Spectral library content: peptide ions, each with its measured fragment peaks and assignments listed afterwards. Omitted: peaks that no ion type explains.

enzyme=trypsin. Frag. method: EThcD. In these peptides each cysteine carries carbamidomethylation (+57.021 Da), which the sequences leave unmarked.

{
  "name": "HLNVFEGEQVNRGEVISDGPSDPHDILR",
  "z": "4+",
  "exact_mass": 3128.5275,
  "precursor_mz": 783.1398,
  "mz_array": [251.150, 382.219, 481.288, 628.355, 749.382, 749.881, 757.399, 813.901, 814.418, 817.400, 845.910, 853.921, 919.979, 923.961, 943.462, 963.493, 980.982, 1021.007, 1090.538, 1094.546, 1095.047, 1098.045, 1102.554, 1141.560, 1142.061, 1159.067, 1170.588, 1187.577, 1195.585, 1196.088, 1205.566, 1252.098, 1260.108, 1284.630, 1316.129, 1325.632, 1373.639, 1430.182, 1432.189, 1486.724, 1497.754, 1505.753, 1633.779],
  "intensity_array": [16, 16, 38, 44, 18, 19, 25, 17, 73, 59, 12, 14, 10, 34, 58, 68, 40, 43, 19, 61, 100, 12, 18, 21, 34, 71, 26, 25, 11, 19, 31, 47, 15, 28, 34, 60, 23, 20, 33, 66, 44, 11, 10],
  "ion": ["b2+", "c3+", "c4+", "c5+", "c13++", "c13++ isotope", "c6+", "c14++", "c7+", "z15++", "z16++", "y16++", "c16++", "z17++", "c8+", "c17++", "z18++", "c18++", "z10+", "z20++", "z20++ isotope", "c20++", "y20++", "c21++", "c21++ isotope", "z21++", "c10+", "z22++", "y22++", "y22++ isotope", "z11+", "z23++", "y23++", "c11+", "c24++", "z24++", "c25++", "c26++", "z26++", "c27++", "c13+", "z14+H+", "z15+"]
}
Confidence: firm

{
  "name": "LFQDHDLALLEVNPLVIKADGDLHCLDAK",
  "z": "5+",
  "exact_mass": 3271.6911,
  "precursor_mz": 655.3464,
  "mz_array": [527.271, 583.813, 621.655, 626.995, 648.335, 648.836, 649.341, 660.018, 703.034, 703.367, 706.382, 716.410, 716.746, 735.388, 740.727, 754.754, 773.359, 778.423, 778.757, 838.427, 840.413, 895.485, 918.492, 931.980, 948.828, 955.440, 956.827, 974.547, 986.521, 1070.558, 1127.490, 1411.758],
  "intensity_array": [40, 72, 26, 27, 36, 37, 42, 62, 59, 100, 27, 27, 50, 29, 65, 22, 22, 24, 47, 28, 25, 36, 36, 55, 20, 22, 63, 48, 36, 28, 47, 22],
  "ion": ["b9++", "b10++", "z17+++", "y17+++", "b11++", "b11++ isotope", "b11++ 2nd isotope", "y18+++", "y19+++", "y19+++ isotope", "c12++", "c19+++", "c19+++ isotope", "z20+++", "y20+++", "c20+++", "c6+", "y21+++", "y21+++ isotope", "y7-H2O+", "z7+", "c24+++", "z25+++", "z17++", "c25+++", "z8+", "z26+++", "c17++", "c26+++", "c9+", "z10+", "c12+"]
}
Confidence: firm

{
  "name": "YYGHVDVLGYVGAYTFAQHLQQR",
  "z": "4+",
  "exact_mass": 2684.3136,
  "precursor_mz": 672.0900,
  "mz_array": [474.234, 506.265, 538.240, 556.789, 584.276, 633.810, 637.308, 646.330, 665.359, 681.847, 697.839, 702.349, 710.359, 752.335, 759.893, 793.417, 833.415, 833.917, 841.418, 851.403, 864.453, 869.935, 911.943, 918.468, 947.460, 967.999, 1011.490, 1011.991, 1021.508, 1025.514, 1075.049, 1075.550, 1080.018, 1080.522, 1119.526, 1136.563, 1143.576, 1167.543, 1200.590, 1201.090, 1253.621, 1254.120, 1264.619, 1283.638, 1574.759],
  "intensity_array": [12, 8, 14, 18, 22, 63, 20, 12, 24, 12, 12, 14, 100, 11, 14, 14, 11, 14, 85, 10, 11, 22, 26, 14, 18, 13, 35, 51, 12, 20, 12, 18, 9, 16, 10, 15, 27, 8, 13, 24, 9, 16, 25, 11, 15],
  "ion": ["b8++", "z8++", "c4+", "z9++", "b10++", "b11++", "c5+", "y10++", "z5+", "y11++", "b13++", "z12++", "y12++", "c6+", "y13++", "z6+", "z14++", "z14++ isotope", "y14++", "c7+", "z7+", "y15++", "c16++", "z16++", "b8+", "z17++", "c18++", "c18++ isotope", "c9+", "z18++", "z19++", "z19++ isotope", "c19++", "c19++ isotope", "b20-NH3++", "c20++", "z20++", "b10+", "c21++", "c21++ isotope", "z22++", "z22++ isotope", "c22++", "c11+", "c14+"]
}
Confidence: good